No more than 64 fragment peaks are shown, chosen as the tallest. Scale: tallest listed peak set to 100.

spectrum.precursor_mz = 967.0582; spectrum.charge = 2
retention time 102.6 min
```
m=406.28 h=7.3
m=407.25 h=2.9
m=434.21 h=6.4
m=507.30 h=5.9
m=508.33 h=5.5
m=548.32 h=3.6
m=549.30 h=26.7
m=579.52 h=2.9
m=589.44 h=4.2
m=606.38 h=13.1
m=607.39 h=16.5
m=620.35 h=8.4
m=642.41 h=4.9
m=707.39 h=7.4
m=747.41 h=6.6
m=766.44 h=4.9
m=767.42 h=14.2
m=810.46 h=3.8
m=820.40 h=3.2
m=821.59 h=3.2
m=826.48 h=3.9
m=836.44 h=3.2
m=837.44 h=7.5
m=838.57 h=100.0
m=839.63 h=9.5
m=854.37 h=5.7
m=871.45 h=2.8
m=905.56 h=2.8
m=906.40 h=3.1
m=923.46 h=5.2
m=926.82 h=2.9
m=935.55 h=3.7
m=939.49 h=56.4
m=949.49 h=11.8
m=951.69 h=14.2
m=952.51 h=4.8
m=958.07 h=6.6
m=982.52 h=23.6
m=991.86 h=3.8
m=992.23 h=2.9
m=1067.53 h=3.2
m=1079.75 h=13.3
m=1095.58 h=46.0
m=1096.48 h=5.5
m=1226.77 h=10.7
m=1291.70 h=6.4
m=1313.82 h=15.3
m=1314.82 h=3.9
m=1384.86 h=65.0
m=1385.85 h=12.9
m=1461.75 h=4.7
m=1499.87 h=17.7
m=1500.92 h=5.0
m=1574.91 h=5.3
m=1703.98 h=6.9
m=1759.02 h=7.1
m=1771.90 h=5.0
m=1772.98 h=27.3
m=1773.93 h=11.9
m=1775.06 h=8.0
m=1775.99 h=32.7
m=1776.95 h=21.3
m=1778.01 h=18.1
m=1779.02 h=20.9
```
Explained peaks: 642.41 [y6], 838.57 [y8], 951.69 [y9], 1079.75 [y10], 1226.77 [y11], 1313.82 [y12], 1384.86 [y13], 1499.87 [y14], 434.21 [b1], 549.30 [b2], 620.35 [b3], 707.39 [b4], 854.37 [b5], 982.52 [b6], 1095.58 [b7], 1291.70 [b9], 1461.75 [b11], 1574.91 [b12], 1759.02 [b14], 821.59 [y8-NH3], 836.44 [b5-H2O], 837.44 [b5-NH3], 406.28 [a1], 826.48 [a5], 1067.53 [a7], 958.07 [prec-H2O(2+)], 839.63 [y8 M+1], 952.51 [y9 M+1], 1096.48 [b7 M+1], 1314.82 [y12 M+1], 1385.85 [y13 M+1], 1500.92 [y14 M+1]
ID: [TMTpro]-EDASFQLPVGLLALR
Chance of being right: 0.99
Mods: a TMTpro tag on the N-terminus | Molecular formula: C82[13C]7H146N20[15N]2O25 | Theoretical neutral mass: 1932.1005 Da | Error: +0.7 ppm | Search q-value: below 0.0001 | Order taken from the database: P8-V9, G10-L11, A13-L14

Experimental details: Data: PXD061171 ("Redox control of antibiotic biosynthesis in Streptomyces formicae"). Species of origin: Streptomyces formicae. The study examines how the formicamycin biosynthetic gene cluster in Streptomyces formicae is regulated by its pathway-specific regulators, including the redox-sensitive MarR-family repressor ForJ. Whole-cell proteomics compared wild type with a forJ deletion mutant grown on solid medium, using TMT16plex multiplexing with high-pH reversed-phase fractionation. Conditions of this sample: material: whole-cell biomass; medium: SFM agar; time: 5 days growth. Digestion of the proteins employed trypsin. MS instrument: Orbitrap Eclipse | fragmentation: CID. Fragment m/z values are accurate only to about 0.5.